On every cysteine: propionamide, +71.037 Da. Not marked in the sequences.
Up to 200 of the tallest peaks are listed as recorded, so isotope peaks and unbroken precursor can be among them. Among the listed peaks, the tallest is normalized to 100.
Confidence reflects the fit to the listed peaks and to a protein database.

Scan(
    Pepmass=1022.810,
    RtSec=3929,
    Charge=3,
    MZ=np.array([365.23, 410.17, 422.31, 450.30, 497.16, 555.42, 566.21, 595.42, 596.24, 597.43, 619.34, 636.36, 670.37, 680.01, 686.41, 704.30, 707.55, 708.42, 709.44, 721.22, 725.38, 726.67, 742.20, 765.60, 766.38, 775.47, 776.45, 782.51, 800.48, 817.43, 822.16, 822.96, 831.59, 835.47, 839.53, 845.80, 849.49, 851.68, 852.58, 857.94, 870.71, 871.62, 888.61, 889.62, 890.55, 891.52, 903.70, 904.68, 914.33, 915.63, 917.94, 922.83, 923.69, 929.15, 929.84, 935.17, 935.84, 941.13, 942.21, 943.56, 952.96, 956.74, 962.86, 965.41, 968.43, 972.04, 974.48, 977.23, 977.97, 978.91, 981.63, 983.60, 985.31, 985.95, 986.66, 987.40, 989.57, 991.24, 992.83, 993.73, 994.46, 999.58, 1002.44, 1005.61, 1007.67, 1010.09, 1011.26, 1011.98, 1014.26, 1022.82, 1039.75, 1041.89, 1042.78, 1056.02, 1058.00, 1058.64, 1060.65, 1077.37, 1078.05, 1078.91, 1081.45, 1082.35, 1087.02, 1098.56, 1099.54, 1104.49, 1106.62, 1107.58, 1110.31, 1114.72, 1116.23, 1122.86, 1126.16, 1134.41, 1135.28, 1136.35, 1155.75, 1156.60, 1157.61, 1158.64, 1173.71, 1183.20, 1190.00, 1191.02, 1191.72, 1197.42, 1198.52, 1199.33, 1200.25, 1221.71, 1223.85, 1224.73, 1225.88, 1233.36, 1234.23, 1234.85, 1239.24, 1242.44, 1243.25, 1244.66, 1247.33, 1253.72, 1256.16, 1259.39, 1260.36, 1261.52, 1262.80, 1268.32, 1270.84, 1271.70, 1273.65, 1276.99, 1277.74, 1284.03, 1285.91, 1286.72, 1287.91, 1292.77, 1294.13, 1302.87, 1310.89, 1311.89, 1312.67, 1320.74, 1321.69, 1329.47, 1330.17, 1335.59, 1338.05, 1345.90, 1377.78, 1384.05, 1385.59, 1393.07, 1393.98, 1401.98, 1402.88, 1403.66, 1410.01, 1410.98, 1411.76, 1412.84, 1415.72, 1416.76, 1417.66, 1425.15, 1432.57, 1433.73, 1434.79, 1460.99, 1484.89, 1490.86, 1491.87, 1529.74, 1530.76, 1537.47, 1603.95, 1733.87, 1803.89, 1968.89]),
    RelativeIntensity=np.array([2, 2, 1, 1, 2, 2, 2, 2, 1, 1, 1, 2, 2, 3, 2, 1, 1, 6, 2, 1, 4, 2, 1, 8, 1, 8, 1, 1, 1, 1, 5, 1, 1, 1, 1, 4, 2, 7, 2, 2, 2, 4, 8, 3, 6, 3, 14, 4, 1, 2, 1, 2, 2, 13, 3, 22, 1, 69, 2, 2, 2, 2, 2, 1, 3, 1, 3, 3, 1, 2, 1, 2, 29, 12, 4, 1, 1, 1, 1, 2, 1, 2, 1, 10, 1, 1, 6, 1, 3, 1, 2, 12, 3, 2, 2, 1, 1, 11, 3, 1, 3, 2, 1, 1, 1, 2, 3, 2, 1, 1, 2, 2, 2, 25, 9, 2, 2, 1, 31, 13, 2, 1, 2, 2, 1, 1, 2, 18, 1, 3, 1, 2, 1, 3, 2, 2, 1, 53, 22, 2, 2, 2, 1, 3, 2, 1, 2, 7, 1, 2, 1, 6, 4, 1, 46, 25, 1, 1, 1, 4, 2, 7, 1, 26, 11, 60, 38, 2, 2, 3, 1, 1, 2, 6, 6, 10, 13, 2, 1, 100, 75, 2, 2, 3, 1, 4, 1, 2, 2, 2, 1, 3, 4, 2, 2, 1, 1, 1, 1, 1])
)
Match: FVYSSSENAIYYLNGHDGSLYYTGFAK
Match confidence: 99%
Cleavages seen: 18 of 26
Neutral mass: 3065.408 Da
Order not shown by the fragments: F1-V2, I10-Y11, G18-L20, Y22-F25, A26-K27
Assignments: 849.49 y7 | 1106.62 y10 | 1221.71 y11 | 680.01 y12(2+) | 1415.72 y13 | 708.42 y13(2+) | 765.60 y14(2+) | 822.16 y15(2+) | 903.70 y16(2+) | 1041.89 y18(2+) | 1077.37 y19(2+) | 1134.41 y20(2+) | 1198.52 y21(2+) | 1242.44 y22(2+) | 1285.91 y23(2+) | 1329.47 y24(2+) | 1410.98 y25(2+) | 941.13 y25(3+) | 497.16 b4 | 923.69 b16(2+) | 1191.02 b21(2+) | 1425.15 b25(2+) | 1081.45 b10-NH3 | 985.31 b9 or y17(2+) | 1401.98 y25-H2O(2+) or y25-NH3(2+) | 1082.35 b10-NH3 13C | 1107.58 y10 13C

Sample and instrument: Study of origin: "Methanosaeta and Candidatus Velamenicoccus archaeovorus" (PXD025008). Sample conditions: run type: fraction series; organism: Methanosaeta and Candidatus Velamenicoccus archaeovorus (enrichment culture); material: cells; medium: methanogenic medium with limonene as carbon source; extract: 10 000 S pellet (10kS cells); fraction: gel slice 02. Digestion: trypsin. Which instrument and fragmentation? LTQ Orbitrap Velos and CID. Expect fragment mass errors of up to 0.5 m/z.